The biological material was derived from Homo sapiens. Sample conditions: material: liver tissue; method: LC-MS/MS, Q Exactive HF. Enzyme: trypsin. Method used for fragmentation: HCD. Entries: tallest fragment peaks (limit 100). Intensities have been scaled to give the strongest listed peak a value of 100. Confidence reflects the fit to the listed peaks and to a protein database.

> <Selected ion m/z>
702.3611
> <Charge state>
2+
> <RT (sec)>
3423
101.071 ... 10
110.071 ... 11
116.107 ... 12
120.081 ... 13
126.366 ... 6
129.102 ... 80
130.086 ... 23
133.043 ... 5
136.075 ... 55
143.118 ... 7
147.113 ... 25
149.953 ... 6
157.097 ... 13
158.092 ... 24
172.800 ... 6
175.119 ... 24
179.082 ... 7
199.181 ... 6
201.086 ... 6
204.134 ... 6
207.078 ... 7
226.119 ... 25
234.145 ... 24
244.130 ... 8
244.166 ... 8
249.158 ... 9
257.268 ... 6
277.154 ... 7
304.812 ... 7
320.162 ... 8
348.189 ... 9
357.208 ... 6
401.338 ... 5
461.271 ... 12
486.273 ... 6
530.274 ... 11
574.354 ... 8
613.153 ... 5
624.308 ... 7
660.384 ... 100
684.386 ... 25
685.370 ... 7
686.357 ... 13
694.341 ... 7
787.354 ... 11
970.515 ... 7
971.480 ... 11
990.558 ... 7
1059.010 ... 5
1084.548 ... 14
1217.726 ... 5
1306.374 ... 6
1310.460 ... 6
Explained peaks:
147.113	y1
234.145	y2
348.189	y3
461.271	y4
574.354	y5
970.515	y8
1084.548	y9
624.308	y10²⁺
157.097	b1
320.162	b2
130.086	y1-NH3
129.102	a1
110.071	immonium H
133.043	immonium C(cam)
136.075	immonium Y
Proposed sequence: (carb)-IYNC(cam)HVLLNSK
Estimated probability: 0.99
Could also be: -
PTMs: carbamylation on the N-terminus and carbamidomethylation on C4 | Molecular formula: C61H98N18O18S | Share of listed intensity explained: 40% | Protein: Deaminated glutathione amidase (NIT1, Q86X76) | Residues: 142-152 | Species: Homo sapiens | Observed mass: 1402.708 Da | Order not fixed by the main ion series: C4-V6